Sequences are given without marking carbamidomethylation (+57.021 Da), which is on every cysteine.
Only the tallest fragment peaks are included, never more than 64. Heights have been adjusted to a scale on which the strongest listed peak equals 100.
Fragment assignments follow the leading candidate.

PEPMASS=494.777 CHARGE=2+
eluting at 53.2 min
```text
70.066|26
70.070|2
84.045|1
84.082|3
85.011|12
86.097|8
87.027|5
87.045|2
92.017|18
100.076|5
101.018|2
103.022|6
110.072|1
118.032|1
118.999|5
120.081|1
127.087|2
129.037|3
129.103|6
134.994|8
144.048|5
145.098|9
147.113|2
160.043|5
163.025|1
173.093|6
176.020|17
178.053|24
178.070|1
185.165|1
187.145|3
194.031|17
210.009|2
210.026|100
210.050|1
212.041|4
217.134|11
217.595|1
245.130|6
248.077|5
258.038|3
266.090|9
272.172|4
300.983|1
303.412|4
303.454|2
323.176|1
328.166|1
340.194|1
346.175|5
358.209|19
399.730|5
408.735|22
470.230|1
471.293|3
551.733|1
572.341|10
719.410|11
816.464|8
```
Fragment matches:
mz,ion
147.113,y1
358.209,y3
471.293,y4
572.341,y5
719.410,y6
816.464,y7
408.735,y7++
173.093,b2
129.103,y1-H2O
399.730,y7-H2O++
145.098,a2
328.166,int TPF-H2O
346.175,int TPF
70.066,immonium P
84.082,immonium K-NH3
86.097,immonium L/I
120.081,immonium F
Putative peptide: ATPFTLPNK
Estimated probability: 99%
Modified residues: none
Chemical formula: C46H73N11O13
Share of listed intensity explained: 32%
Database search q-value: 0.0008
Precursor neutral mass: 987.539 Da

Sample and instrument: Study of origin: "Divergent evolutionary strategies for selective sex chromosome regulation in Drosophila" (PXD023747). The sample material stems from Drosophila virilis. Sample details: treatment: FLAG pull-down of MSL2vir-FLAG; extract: anti-FLAG affinity purification, on-bead tryptic digest. Digest: trypsin. The measurements used Q Exactive HF as the mass spectrometer and HCD for fragmentation.